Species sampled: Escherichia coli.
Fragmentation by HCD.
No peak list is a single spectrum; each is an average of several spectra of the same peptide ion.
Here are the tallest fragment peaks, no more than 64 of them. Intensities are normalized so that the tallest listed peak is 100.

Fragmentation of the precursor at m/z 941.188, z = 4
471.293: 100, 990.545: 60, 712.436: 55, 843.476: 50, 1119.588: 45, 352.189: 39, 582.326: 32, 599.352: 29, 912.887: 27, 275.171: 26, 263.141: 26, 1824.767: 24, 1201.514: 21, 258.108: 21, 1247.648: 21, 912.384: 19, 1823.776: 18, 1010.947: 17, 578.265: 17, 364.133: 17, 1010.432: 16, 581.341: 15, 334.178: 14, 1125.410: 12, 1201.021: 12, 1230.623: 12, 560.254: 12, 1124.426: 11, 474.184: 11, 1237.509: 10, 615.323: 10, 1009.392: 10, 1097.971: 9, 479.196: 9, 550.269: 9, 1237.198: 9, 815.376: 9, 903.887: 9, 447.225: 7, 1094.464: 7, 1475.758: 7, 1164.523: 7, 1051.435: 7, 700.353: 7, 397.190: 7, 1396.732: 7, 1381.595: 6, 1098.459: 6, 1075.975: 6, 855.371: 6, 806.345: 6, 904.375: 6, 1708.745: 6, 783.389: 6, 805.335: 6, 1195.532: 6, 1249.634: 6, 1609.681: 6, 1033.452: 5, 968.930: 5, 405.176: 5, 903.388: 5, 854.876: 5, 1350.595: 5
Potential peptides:
1. YSMPVPMMNIIN(deam)GGEHADN(deam)NVDIQEFMIQPVGAK (confidence 0.40)
2. YSMPVPMMNIIN(deam)GGEHADNN(deam)VDIQEFMIQPVGAK (confidence 0.40)
3. YSMPVPMMNIINGGEHADN(deam)N(deam)VDIQEFMIQPVGAK (confidence 0.05)
These differ only in where the modification sits.
Protein: Enolase (eno, P0A6P9)
Protein positions: 144-177
Organism: Escherichia coli
Matched peaks under the best match:
471.29: y5
990.55: y9
712.44: y7
843.48: y8
1119.59: y10
582.33: y6-NH3
599.35: y6
275.17: y3
1201.51: b22²⁺
258.11: internal-QE
1247.65: y11
578.27: b5
364.13: b3-H2O
1230.62: y11-NH3
560.25: b5-H2O
474.18: internal-PMMN
615.32: y11-H2O²⁺
479.20: b4
550.27: a5
1094.46: b20²⁺
1475.76: y13
1164.52: b10
1051.44: b9
700.35: internal-PMMNII
405.18: internal-QEF